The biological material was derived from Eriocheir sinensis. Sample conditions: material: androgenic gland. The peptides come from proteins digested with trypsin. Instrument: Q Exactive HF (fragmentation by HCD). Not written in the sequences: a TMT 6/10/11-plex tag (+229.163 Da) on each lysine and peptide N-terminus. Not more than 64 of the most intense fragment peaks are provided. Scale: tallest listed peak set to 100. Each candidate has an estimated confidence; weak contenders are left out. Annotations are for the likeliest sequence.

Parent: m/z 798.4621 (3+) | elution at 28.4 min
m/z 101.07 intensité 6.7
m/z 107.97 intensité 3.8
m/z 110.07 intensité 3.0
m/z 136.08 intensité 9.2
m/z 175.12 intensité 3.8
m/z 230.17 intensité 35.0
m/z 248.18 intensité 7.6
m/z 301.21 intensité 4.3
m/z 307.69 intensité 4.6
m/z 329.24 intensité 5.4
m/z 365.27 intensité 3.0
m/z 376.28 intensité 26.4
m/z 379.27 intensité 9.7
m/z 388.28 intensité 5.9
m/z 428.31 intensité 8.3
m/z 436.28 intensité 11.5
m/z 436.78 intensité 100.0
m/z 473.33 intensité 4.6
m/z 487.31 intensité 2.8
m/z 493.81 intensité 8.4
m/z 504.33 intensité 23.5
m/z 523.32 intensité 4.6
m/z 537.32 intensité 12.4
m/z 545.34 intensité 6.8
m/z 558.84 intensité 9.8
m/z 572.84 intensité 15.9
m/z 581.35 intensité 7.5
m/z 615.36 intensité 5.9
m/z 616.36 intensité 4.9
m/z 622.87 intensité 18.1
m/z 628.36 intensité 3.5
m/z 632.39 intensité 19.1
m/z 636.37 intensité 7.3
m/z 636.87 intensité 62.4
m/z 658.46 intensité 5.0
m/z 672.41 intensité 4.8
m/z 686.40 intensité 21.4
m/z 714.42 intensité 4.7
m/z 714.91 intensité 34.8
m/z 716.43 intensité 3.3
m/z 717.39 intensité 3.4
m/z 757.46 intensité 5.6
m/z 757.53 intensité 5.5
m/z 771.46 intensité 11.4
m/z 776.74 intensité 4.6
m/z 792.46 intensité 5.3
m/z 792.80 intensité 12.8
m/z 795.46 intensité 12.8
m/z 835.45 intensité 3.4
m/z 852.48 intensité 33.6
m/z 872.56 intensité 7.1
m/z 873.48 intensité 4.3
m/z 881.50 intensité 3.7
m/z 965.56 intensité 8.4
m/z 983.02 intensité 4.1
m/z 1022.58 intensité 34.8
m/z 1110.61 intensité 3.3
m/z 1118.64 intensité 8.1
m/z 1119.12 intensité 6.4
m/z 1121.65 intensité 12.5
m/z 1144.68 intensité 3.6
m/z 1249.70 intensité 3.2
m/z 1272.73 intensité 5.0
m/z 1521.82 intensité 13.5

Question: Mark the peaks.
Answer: y1 376.28 | y2 504.33 | y3 632.39 | y4 795.46 | y5 852.48 | y6 965.56 | y7 1022.58 | y8 1121.65 | y9 1249.70 | y12 1521.82 | b1 301.21 | b2 658.46 | b3 757.53 | b3²⁺ 379.27 | b4 872.56 | b4²⁺ 436.78 | b5²⁺ 493.81 | b6²⁺ 537.32 | b7 1144.68 | b7²⁺ 572.84 | b8 1272.73 | b8²⁺ 636.87 | b9²⁺ 686.40 | b10²⁺ 714.91 | b11²⁺ 771.46 | b13²⁺ 881.50 | y2-NH3 487.31 | y3-NH3 615.36 | y5-NH3 835.45 | b8-NH3²⁺ 628.36 | parent-H2O³⁺ 792.46 | imm Q 101.07 | imm Y 136.08 | tag ion 230.17 | parent-H2O³⁺+i 792.80

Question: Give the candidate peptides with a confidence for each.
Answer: AKVN[Deamidated]NSAQVGLGYQQK
Posterior probability: 99%

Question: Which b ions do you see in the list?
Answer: b1, b2, b3, b4, b5, b6, b7, b8, b9, b10, b11 and b13.

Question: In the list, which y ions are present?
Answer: y1, y2, y3, y4, y5, y6, y7, y8, y9 and y12.